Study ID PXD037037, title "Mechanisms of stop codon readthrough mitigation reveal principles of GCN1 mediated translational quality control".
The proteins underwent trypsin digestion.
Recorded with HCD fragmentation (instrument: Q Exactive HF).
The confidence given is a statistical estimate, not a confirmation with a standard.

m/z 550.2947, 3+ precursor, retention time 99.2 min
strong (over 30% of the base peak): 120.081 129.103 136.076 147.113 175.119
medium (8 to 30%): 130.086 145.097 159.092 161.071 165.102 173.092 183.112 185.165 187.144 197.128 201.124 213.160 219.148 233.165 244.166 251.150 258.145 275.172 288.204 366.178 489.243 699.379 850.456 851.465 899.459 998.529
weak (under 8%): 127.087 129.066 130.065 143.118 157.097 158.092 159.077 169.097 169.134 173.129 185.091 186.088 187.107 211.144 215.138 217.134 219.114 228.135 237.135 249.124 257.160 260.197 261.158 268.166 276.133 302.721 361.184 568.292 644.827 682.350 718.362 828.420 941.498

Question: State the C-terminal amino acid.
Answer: Residue: arginine (R).

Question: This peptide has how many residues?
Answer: A total of 15 residues.

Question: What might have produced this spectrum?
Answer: {"ATIDIHVAEPLQGER": "99%"}

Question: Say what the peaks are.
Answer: a2 (145.097), y1-17 (158.092), b2 (173.092), y1 (175.119), b3-18 (268.166), y3 (361.184), int DIH (366.178), y4 (489.243), y10^2+ (568.292), y12^2+ (682.350), y6 (699.379), y7 (828.420), y8 (899.459), y9 (998.529)

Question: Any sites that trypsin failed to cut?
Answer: There are none.